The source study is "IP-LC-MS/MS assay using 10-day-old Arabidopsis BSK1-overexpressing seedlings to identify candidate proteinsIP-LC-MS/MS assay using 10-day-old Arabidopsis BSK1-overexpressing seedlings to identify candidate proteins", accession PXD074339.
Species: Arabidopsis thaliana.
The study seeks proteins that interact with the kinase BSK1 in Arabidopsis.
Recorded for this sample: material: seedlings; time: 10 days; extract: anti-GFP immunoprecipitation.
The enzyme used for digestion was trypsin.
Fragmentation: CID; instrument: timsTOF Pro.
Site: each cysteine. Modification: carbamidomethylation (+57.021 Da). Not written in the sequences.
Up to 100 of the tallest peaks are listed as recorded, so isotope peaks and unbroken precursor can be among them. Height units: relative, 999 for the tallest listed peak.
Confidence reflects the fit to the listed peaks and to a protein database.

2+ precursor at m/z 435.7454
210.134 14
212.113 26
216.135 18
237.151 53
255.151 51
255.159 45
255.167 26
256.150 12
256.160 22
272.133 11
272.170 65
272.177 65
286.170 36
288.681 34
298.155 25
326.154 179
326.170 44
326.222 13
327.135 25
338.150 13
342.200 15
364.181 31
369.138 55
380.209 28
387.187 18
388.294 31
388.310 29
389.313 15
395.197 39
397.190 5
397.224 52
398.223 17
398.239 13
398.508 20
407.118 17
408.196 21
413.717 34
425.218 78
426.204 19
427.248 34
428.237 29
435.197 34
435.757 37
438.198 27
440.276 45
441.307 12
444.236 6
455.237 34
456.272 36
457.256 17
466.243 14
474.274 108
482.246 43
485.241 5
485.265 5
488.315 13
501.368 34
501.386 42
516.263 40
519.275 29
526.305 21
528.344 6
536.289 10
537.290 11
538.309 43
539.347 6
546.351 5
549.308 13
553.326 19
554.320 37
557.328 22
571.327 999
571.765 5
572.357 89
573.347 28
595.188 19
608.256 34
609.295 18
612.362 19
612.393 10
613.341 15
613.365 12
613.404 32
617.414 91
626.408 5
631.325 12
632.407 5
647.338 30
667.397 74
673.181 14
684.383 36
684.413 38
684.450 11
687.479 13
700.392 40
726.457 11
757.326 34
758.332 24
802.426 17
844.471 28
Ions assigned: 474.274: y4; 571.327: y5; 684.413: y6; 397.224: b3; 272.177: a2
Putative peptide: WIPIEGR (toss-up)
Precursor neutral mass: 869.476 Da